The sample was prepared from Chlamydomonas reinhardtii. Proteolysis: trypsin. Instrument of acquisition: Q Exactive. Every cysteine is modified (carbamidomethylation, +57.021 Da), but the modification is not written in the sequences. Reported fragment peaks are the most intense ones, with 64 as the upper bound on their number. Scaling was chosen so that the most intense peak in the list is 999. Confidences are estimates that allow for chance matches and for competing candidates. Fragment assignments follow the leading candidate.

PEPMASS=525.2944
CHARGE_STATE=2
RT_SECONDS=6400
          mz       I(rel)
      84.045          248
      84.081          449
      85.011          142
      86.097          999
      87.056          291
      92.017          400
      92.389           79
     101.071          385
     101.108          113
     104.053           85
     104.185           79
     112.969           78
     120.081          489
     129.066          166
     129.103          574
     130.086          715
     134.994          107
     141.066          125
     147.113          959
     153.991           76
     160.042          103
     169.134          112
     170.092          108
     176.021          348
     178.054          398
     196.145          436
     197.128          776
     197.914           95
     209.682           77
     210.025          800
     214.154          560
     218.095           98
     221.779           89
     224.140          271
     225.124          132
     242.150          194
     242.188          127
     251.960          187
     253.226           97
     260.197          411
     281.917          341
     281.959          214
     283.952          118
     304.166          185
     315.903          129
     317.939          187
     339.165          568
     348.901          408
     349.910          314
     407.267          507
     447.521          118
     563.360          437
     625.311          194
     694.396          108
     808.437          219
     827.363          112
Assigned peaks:
mz,ion
84.05,immonium Q-NH3
84.08,immonium K-NH3
86.10,immonium L/I
87.06,immonium N
101.07,a1
101.11,immonium K
104.05,immonium M
120.08,immonium F
129.10,y1-H2O
130.09,y1-NH3
147.11,y1
214.15,a2
224.14,b2-H2O
225.12,b2-NH3
242.15,b2
242.19,y2-H2O
260.20,y2
304.17,GVF internal
339.17,b3-NH3
407.27,y3
563.36,y5
625.31,b6-H2O
694.40,y6
808.44,y7
First choice: QLNMGVFLK
How sure: 0.99
Alternative assignments: n/a
Molecular formula: C48H80N12O12S; Monoisotopic mass: 1048.5739 Da; Error: +0.3 ppm; Bond coverage: 6 of 8; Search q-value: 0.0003; Protein: 60S ribosomal protein L7 (CHLRE_12g537800v5, A0A2K3D598); Organism: Chlamydomonas reinhardtii; Neutral mass: 1048.574 Da; Residues whose order the peaks leave open: Q1-L2, G5-V6